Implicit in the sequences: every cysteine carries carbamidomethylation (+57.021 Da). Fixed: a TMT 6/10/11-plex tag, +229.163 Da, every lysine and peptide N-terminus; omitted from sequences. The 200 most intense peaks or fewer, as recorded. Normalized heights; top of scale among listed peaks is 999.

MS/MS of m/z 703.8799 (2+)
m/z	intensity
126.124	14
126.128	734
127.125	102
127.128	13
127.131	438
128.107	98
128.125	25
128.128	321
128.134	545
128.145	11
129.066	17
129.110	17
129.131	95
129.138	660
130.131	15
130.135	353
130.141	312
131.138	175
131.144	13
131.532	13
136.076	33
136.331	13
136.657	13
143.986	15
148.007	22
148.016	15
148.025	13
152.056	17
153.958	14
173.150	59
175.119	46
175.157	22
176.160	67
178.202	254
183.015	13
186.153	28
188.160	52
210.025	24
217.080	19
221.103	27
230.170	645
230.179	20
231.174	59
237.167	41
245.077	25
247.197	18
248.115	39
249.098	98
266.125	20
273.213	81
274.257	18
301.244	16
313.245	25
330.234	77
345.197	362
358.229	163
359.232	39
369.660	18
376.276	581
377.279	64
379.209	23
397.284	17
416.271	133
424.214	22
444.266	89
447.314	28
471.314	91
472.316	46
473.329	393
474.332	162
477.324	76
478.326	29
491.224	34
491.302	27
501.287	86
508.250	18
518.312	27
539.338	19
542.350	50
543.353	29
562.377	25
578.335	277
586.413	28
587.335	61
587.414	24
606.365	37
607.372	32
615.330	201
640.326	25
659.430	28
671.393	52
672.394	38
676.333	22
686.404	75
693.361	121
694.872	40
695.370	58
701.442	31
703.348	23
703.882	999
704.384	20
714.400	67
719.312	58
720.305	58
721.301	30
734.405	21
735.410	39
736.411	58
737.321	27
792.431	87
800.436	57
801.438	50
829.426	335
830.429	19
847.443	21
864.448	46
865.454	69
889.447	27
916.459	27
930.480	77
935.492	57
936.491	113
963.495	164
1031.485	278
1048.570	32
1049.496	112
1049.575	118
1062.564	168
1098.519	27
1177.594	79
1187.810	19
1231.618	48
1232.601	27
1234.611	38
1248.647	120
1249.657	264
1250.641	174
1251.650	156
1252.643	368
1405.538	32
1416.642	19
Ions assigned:
tag reporter 126.124
tag reporter 126.128
tag reporter 127.125
tag reporter 127.128
tag reporter 127.131
tag reporter 128.125
tag reporter 128.128
tag reporter 128.134
tag reporter 129.131
tag reporter 129.138
tag reporter 130.131
tag reporter 130.135
tag reporter 130.141
tag reporter 131.138
tag reporter 131.144
cleaved tag 230.170
cleaved tag M+1 231.174
b1 345.197
y1 376.276
y1 M+1 377.279
a2 416.271
b2 444.266
y2 491.302
b3 501.287
y3 578.335
a4 587.335
b4 615.330
y4-NH3 676.333
a5 686.404
y4 693.361
precursor-H2O^2 694.872
precursor-NH3^2 695.370
precursor^2 703.882
precursor^2 M+1 704.384
b5 714.400
y5 792.431
b6 829.426
b6 M+1 830.429
y6-NH3 889.447
b7 916.459
y7 963.495
b8 1031.485
y8 1062.564
Top candidate: DVGNVDSDK
Probability correct: 0.99
PTMs: only the fixed ones | Formula: C53[13C]8H101N13[15N]2O22 | Mass error: -0.2 ppm | Share of listed intensity explained: 62% | Bonds covered: 8 of 8 | Organism: Mus musculus
Probable second peptide in the scan: QLAEEETK/2 at m/z 703.40, with b2 471.314, y2 477.324, b3 542.350, y3 606.365, b4 671.393, y4 735.410, b5 800.436, y5 864.448, y6 935.492, y7 1048.570

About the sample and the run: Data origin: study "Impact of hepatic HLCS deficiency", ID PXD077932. The origin of the sample is Mus musculus. Experimental condition: run type: fraction series; material: liver; genotype: Hlcs floxed; time: 24 h fasted; tmt mix: eGFP-injected control and iCre-injected Hlcs liver knockout; fraction: 22. The protein sample was treated with trypsin for digestion. For these measurements the instrument was Orbitrap Fusion Lumos and fragmentation was done by HCD.